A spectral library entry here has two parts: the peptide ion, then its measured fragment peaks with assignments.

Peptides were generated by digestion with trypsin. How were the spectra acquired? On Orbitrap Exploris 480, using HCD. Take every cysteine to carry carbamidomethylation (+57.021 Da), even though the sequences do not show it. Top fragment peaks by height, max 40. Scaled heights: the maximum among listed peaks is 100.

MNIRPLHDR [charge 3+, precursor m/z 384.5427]
200.140 4
201.070 4
213.160 4
214.106 3 y_3(2+)
221.104 38
225.671 2
246.091 2 b_2
249.098 100
249.160 5
253.166 3
277.155 2
290.146 4 y_2
292.166 6
293.150 2
310.177 52
320.172 12
330.198 6
348.167 78
362.866 2
376.709 3
378.867 3 p-NH3(3+)
397.226 6 y_6(2+)
423.261 26
427.206 5 y_3
433.257 18
453.768 17 y_7(2+)
458.760 4
461.251 28
493.762 4
502.276 12 y_8-NH3(2+)
510.789 59 y_8(2+)
515.781 3
516.273 7
522.329 24
596.320 2
624.314 3
637.342 16 y_5
732.414 2
776.417 2 y_6-NH3
846.458 8
P(correct): 0.99